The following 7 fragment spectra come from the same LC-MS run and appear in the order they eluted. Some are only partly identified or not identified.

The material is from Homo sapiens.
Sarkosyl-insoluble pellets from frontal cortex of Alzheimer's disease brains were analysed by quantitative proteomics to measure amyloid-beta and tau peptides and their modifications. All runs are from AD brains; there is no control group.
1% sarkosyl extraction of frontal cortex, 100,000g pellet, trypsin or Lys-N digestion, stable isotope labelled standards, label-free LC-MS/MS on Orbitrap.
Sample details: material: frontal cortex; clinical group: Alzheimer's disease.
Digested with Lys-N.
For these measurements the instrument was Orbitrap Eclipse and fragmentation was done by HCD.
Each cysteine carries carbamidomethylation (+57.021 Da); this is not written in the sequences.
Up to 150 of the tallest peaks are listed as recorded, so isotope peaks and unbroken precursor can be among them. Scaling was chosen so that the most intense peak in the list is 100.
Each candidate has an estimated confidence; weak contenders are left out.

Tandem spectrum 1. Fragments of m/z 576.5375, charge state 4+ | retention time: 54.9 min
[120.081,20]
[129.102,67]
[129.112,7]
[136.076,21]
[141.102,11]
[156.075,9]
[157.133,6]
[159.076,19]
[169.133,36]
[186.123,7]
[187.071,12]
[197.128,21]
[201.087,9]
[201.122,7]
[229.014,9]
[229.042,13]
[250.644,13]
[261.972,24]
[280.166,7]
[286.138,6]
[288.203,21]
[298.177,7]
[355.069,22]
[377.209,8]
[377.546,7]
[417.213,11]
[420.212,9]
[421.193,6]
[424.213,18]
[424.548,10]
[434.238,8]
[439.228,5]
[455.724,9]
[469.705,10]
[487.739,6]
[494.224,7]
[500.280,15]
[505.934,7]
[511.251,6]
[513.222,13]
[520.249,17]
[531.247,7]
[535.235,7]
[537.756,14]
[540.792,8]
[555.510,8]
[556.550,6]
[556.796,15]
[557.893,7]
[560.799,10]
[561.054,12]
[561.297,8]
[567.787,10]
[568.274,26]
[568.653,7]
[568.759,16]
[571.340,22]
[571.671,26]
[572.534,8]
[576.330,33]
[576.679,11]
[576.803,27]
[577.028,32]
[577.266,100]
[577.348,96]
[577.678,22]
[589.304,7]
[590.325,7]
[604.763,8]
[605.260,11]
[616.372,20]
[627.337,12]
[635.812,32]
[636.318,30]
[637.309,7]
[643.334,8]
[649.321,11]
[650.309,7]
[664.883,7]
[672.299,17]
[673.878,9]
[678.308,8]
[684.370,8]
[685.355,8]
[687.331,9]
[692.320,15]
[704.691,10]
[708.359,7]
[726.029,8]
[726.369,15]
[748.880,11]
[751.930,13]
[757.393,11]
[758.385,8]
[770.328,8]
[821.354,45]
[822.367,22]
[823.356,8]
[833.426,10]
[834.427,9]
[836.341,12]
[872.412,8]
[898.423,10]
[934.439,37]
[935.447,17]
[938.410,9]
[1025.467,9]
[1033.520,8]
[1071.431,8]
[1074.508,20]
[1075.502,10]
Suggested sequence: KGCFQAEIVPVTTTVHDDKGT, 0.99
Mods: only the fixed ones
Cleavages seen: 10 of 20
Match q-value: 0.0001
Interpreted peaks:
  420.212 y4
  535.235 y5 +D
  672.299 y6 +H
  872.412 y8 +TV
  1074.508 y10 +TT
  537.756 y10²⁺
  635.812 y12²⁺ +PV
  424.213 y12³⁺
  685.355 y13²⁺ +V
  186.123 b2 +KG
  692.320 b6
  821.354 b7 +E
  934.439 b8 +I
  1033.520 b9 +V
  159.076 y2-H2O
  833.426 y16-NH3²⁺
  758.385 b14-NH3²⁺
  280.166 PVT-H2O internal
  298.177 PVT internal
  439.228 TTVH internal
  120.081 immonium F
  424.548 y12³⁺ 13C
  636.318 y12²⁺ 13C
  935.447 b8 13C
  1075.502 y10 13C

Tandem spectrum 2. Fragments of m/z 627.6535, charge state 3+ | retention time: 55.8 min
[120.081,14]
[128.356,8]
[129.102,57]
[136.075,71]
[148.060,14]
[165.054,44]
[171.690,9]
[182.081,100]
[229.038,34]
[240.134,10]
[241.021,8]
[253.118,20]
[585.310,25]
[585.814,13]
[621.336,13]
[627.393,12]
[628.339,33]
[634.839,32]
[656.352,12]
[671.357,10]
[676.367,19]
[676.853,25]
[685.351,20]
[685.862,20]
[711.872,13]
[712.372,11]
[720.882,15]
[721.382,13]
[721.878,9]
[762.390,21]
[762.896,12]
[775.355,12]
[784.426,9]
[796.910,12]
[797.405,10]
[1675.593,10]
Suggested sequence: KQNIAKGWQDVTATSAY, 0.90
Mods: none
Cleavages seen: 5 of 16
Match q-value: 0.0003
Interpreted peaks:
  182.081 y1 +Y
  253.118 y2 +A
  585.310 b10²⁺
  634.839 b11²⁺ +V
  720.882 b13²⁺ +TA
  240.134 b2-NH3
  120.081 b2-H2O²⁺
  676.853 b12-NH3²⁺
  711.872 b13-H2O²⁺
  136.075 immonium Y
  585.814 b10²⁺ 13C
  712.372 b13-H2O²⁺ 13C
  721.382 b13²⁺ 13C
  721.878 b13²⁺ 13C2

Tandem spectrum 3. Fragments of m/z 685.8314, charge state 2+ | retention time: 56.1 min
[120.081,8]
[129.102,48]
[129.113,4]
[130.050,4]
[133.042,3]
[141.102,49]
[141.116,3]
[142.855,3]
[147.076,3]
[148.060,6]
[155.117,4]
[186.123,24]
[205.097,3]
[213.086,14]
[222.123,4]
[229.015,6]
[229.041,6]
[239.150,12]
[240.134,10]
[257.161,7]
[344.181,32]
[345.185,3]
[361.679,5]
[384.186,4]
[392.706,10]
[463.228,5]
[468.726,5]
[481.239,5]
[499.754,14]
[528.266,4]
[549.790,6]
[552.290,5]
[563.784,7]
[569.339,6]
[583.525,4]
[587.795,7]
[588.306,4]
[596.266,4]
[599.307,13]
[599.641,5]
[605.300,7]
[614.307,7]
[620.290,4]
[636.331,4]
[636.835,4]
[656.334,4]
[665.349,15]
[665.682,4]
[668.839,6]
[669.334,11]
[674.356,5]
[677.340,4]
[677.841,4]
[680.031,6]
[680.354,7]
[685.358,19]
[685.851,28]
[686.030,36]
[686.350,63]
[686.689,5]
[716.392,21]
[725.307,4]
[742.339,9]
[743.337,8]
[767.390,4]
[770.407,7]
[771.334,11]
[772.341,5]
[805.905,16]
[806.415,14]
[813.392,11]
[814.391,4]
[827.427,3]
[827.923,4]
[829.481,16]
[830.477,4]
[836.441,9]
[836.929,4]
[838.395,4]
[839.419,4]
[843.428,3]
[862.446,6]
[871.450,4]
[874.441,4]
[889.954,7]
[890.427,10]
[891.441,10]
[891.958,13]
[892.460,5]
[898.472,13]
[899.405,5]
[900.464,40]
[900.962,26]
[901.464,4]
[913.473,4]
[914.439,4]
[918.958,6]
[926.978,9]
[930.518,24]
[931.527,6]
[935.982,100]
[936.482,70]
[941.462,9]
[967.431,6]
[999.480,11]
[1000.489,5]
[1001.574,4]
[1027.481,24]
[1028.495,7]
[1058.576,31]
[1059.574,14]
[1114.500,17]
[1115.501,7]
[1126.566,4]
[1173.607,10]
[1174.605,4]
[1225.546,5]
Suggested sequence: KQFEDELHPDL, 0.99
Mods: none
Cleavages seen: 6 of 10
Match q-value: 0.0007
Interpreted peaks:
  344.181 y3 +PDL
  481.239 y4 +H
  838.395 y7 +DEL
  967.431 y8 +E
  1114.500 y9 +F
  257.161 b2 +KQ
  890.427 b7
  1027.481 b8 +H
  620.290 b10²⁺ +PD
  463.228 y4-H2O
  1225.546 y10-NH3
  239.150 b2-H2O
  240.134 b2-NH3
  120.081 immonium F
  345.185 y3 13C
  1115.501 y9 13C

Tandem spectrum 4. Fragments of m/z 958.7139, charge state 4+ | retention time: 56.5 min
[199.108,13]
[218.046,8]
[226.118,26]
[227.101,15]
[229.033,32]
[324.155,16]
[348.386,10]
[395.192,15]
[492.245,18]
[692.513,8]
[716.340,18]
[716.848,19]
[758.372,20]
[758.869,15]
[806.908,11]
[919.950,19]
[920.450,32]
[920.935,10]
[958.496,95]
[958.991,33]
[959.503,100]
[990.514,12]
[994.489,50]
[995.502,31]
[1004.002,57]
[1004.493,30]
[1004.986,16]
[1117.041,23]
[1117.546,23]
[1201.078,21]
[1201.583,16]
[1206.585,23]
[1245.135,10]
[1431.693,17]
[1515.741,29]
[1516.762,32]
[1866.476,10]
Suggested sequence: KEATADQGSRLESAAPPEPAPEPAPQPDPRPDSQPTP, 0.60 / anything else, 0.40
Interpreted peaks:
  994.489 y9
  1206.585 y11 +PD
  1431.693 y13 +PQ
  716.340 y13²⁺
  1515.741 b15
  758.372 b15²⁺
  806.908 b16²⁺ +P
  919.950 b18²⁺ +PE
  1004.002 b20²⁺ +PA
  1117.041 b22²⁺ +PE
  1201.078 b24²⁺ +PA
  199.108 y2-H2O
  226.118 PQ internal
  227.101 PE internal
  324.155 PPE internal
  395.192 APPE internal
  492.245 PPEPA internal
  758.869 b15²⁺ 13C
  920.450 b18²⁺ 13C
  1117.546 b22²⁺ 13C
  1201.583 b24²⁺ 13C

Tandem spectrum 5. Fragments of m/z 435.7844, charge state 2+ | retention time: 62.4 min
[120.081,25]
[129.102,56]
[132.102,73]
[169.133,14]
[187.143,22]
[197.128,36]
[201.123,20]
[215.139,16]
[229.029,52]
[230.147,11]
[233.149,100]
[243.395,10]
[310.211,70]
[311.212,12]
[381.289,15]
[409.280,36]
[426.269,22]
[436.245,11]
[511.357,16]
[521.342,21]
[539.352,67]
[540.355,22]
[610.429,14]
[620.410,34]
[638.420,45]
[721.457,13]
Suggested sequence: KTPVIVTL, 0.99
Mods: none
Cleavages seen: 5 of 7
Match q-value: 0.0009
Interpreted peaks:
  132.102 y1 +L
  233.149 y2 +T
  230.147 b2 +KT
  426.269 b4 +PV
  539.352 b5 +I
  638.420 b6 +V
  215.139 y2-H2O
  521.342 b5-H2O
  620.410 b6-H2O
  721.457 b7-H2O
  511.357 a5
  610.429 a6
  169.133 PV-CO internal
  197.128 PV internal
  201.123 VT internal
  310.211 PVI internal
  409.280 PVIV internal
  311.212 PVI internal 13C
  540.355 b5 13C

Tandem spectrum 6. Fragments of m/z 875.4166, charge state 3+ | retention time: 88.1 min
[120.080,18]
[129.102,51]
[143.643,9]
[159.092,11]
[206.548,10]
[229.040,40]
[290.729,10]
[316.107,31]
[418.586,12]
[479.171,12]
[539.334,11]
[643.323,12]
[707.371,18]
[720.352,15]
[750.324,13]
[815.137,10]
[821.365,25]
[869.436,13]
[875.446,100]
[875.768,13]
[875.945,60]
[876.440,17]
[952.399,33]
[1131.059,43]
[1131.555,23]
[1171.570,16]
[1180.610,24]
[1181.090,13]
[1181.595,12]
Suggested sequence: KLDELGSKGLWADCVMATGLYHC, 0.90
Mods: only the fixed ones
Cleavages seen: 6 of 22
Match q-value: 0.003
Interpreted peaks:
  316.107 y2 +HC
  479.171 y3 +Y
  750.324 y6 +TGL
  821.365 y7 +A
  952.399 y8 +M
  707.371 b13²⁺
  159.092 immonium W

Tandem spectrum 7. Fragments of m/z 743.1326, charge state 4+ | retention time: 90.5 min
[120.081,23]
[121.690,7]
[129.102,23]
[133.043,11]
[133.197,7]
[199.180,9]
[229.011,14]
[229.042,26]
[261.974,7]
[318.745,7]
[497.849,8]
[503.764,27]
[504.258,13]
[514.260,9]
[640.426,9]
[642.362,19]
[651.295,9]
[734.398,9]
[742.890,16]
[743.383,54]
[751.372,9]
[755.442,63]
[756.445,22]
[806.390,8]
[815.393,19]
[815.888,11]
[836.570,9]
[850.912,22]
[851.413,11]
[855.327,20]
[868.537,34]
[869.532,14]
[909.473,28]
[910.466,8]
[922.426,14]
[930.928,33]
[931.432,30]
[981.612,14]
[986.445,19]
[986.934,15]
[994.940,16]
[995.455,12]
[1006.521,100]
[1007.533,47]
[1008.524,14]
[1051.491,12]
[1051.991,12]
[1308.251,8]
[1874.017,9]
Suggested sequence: KLVDWIILQCAEDIEHPPPGRAHFQ, 0.90
Mods: only the fixed ones
Cleavages seen: 9 of 24
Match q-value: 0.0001
Interpreted peaks:
  909.473 y8
  1006.521 y9 +P
  503.764 y9²⁺
  815.393 y14²⁺
  850.912 y15²⁺ +A
  930.928 y16²⁺ +C
  1051.491 y18²⁺ +LQ
  642.362 b5
  755.442 b6 +I
  868.537 b7 +I
  981.612 b8 +L
  806.390 y14-H2O²⁺
  986.445 y17-NH3²⁺
  120.081 immonium F
  133.043 immonium C(cam)
  756.445 b6 13C
  815.888 y14²⁺ 13C
  851.413 y15²⁺ 13C
  931.432 y16²⁺ 13C
  1007.533 y9 13C
  1051.991 y18²⁺ 13C